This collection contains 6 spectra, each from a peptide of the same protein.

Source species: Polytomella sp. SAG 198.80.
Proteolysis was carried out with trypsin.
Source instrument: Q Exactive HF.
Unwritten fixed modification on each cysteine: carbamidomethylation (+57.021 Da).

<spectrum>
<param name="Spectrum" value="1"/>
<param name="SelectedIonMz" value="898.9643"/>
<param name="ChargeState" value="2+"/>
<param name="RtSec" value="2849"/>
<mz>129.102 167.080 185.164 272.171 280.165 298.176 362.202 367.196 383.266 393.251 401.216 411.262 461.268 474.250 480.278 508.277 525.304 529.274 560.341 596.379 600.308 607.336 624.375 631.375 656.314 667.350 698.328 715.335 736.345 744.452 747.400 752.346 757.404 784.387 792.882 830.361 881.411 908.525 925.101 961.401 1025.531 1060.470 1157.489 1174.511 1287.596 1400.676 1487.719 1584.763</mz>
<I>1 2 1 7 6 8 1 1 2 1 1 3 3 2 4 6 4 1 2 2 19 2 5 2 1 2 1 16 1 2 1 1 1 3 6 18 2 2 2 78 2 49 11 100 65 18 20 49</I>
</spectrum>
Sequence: LVPSLLNVMDDAQEPR
Conf.: confident
Fragment matches: 185.16 = a2, 272.17 = y2, 280.17 = internal-PSL-H2O, 298.18 = internal-PSL, 401.22 = y3, 411.26 = internal-PSLL, 525.30 = internal-PSLLN, 529.27 = y4, 600.31 = y5, 715.34 = y6, 792.88 = y14++, 830.36 = y7, 961.40 = y8, 1060.47 = y9, 1157.49 = y10-NH3, 1174.51 = y10, 1287.60 = y11, 1400.68 = y12, 1487.72 = y13, 1584.76 = y14

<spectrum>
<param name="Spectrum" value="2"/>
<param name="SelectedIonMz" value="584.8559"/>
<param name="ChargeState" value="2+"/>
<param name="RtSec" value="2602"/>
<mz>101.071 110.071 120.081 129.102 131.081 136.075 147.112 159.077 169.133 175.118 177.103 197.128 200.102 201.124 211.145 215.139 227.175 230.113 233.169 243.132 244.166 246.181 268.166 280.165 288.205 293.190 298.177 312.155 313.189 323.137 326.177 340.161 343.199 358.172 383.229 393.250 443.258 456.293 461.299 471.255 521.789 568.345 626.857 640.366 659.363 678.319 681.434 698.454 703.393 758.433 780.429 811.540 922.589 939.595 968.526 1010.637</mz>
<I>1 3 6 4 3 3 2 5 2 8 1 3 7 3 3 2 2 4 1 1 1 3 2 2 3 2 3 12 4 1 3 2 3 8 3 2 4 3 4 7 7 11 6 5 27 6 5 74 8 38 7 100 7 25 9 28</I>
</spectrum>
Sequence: SAAQLLPSLLR
Conf.: confident
Fragment matches: 101.07 = Q immonium, 131.08 = a2, 159.08 = b2, 175.12 = y1, 200.10 = internal-AQ, 201.12 = internal-SL, 211.15 = internal-LP, 227.18 = internal-LL, 230.11 = b3, 280.17 = internal-LPS-H2O, 288.21 = y2, 293.19 = y5++, 298.18 = internal-LPS, 313.19 = internal-AQL, 340.16 = b4-H2O, 358.17 = b4, 443.26 = a5, 461.30 = y8-H2O++, 471.26 = b5, 568.35 = y5-NH3, 681.43 = y6-NH3, 698.45 = y6, 811.54 = y7, 939.60 = y8, 1010.64 = y9

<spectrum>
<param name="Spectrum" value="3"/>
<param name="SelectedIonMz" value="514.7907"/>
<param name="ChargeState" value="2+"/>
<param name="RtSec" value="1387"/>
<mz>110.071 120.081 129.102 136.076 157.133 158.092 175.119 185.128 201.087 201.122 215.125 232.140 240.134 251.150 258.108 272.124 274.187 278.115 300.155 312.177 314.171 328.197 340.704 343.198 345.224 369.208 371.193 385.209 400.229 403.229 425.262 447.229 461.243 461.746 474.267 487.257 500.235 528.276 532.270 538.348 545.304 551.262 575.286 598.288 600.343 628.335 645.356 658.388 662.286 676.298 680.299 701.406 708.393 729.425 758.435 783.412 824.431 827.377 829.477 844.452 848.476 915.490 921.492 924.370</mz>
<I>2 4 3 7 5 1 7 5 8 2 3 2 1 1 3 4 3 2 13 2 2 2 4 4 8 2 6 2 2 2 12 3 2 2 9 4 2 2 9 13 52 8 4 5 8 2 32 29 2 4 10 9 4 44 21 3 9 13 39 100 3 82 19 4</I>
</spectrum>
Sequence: IADAIAEIGR
Conf.: confident
Fragment matches: 157.13 = a2, 158.09 = y1-NH3, 175.12 = y1, 185.13 = b2, 232.14 = y2, 258.11 = internal-ADA, 300.16 = b3, 314.17 = internal-IAE, 328.20 = y3-NH3, 343.20 = a4, 345.22 = y3, 371.19 = b4, 474.27 = y4, 528.28 = y5-NH3, 545.30 = y5, 658.39 = y6, 729.43 = y7, 844.45 = y8, 915.49 = y9
Likely also present: AEALLEEVR [z=2] - 201.09 = b2, 272.12 = b3, 274.19 = y2, 385.21 = b4, 403.23 = y3, 532.27 = y4, 645.36 = y5, 829.48 = y7

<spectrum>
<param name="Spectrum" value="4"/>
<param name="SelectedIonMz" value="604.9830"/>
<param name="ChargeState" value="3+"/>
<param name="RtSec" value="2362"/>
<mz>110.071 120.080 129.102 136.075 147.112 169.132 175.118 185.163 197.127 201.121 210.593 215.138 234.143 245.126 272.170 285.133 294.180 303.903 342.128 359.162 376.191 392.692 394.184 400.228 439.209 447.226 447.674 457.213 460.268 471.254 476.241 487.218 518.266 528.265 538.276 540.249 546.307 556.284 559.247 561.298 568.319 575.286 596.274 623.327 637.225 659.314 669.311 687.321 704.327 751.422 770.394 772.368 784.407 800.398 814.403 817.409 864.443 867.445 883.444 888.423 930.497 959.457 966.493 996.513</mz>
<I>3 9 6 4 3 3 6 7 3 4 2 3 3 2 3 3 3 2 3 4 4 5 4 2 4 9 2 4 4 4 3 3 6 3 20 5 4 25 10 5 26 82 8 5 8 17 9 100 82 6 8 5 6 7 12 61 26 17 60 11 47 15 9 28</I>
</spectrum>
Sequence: HFATVMPVLLEGAANSR
Conf.: confident
Fragment matches: 110.07 = H immonium, 120.08 = F immonium, 169.13 = internal-PV-CO, 175.12 = y1, 197.13 = internal-PV, 201.12 = internal-TV, 245.13 = y2-NH3, 285.13 = b2, 359.16 = y3-NH3, 376.19 = y3, 392.69 = b7++, 439.21 = b4-H2O, 447.23 = y4, 457.21 = b4, 518.27 = y5, 538.28 = b5-H2O, 546.31 = b10-H2O++, 556.28 = b5, 575.29 = y6, 669.31 = b6-H2O, 687.32 = b6, 704.33 = y7, 817.41 = y8, 883.44 = b8, 930.50 = y9

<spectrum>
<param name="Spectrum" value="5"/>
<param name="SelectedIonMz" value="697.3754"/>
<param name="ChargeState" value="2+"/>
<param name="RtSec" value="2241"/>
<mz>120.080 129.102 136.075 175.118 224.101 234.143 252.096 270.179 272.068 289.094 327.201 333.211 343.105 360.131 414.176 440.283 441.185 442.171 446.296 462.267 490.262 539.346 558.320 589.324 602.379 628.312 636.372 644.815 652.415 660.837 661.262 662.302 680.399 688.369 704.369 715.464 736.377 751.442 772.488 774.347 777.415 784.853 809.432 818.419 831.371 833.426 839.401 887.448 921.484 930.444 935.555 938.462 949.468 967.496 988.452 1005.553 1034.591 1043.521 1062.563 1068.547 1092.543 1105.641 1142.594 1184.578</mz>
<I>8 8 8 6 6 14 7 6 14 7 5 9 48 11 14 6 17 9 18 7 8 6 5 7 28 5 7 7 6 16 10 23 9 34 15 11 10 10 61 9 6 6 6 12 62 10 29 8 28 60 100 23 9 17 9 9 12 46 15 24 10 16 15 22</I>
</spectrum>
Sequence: QCAVYGLGVLVSK
Conf.: confident
Fragment matches: 129.10 = y1-H2O, 136.08 = Y immonium, 234.14 = y2, 270.18 = internal-LGV, 272.07 = b2-NH3, 289.09 = b2, 327.20 = internal-GLGV, 333.21 = y3, 343.11 = b3-NH3, 360.13 = b3, 441.19 = b4-H2O, 442.17 = b4-NH3, 446.30 = y4, 602.38 = y6, 661.26 = b6-H2O, 688.37 = prec-H2O++, 715.46 = y7, 772.49 = y8, 774.35 = b7-H2O, 831.37 = b8-H2O, 930.44 = b9-H2O, 935.56 = y9, 1043.52 = b10-H2O, 1105.64 = y11, 1142.59 = b11-H2O

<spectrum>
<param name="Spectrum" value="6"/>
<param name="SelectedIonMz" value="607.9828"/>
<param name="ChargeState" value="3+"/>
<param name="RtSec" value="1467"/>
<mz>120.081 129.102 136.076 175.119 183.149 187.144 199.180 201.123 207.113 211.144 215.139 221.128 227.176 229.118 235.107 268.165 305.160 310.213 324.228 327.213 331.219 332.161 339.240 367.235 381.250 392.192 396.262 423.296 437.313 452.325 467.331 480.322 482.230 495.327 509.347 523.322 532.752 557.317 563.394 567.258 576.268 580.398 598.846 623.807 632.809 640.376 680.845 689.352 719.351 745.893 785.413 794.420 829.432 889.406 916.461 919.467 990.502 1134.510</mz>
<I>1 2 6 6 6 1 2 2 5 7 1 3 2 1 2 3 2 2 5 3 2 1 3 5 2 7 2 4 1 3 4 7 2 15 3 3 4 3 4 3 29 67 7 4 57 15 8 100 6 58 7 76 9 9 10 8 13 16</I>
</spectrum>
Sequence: YAPLLLSTGTSEEERR
Conf.: confident
Fragment matches: 136.08 = Y immonium, 175.12 = y1, 183.15 = internal-PL-CO, 199.18 = internal-LL-CO, 201.12 = internal-LS, 207.11 = a2, 211.14 = internal-PL, 227.18 = internal-LL, 235.11 = b2, 324.23 = internal-PLL, 331.22 = y2, 332.16 = b3, 437.31 = internal-PLLL, 482.23 = y8++, 532.75 = y9++, 567.26 = y10-H2O++, 576.27 = y10++, 623.81 = y11-H2O++, 632.81 = y11++, 689.35 = y12++, 745.89 = y13++, 785.41 = y14-H2O++, 794.42 = y14++, 889.41 = y7-NH3, 1134.51 = y10-NH3

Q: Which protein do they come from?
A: TOG domain-containing protein (PPAR00522_LOCUS16125, A0A7S0VCH6, Polytomella parva).

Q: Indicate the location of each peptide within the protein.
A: IADAIAEIGR (119-128), LVPSLLNVMDDAQEPR (459-474), SAAQLLPSLLR (736-746), YAPLLLSTGTSEEERR (893-908), HFATVMPVLLEGAANSR (928-944), QCAVYGLGVLVSK (950-962).

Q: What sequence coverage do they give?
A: The coverage comes to 83 of 1150 residues, or 7%.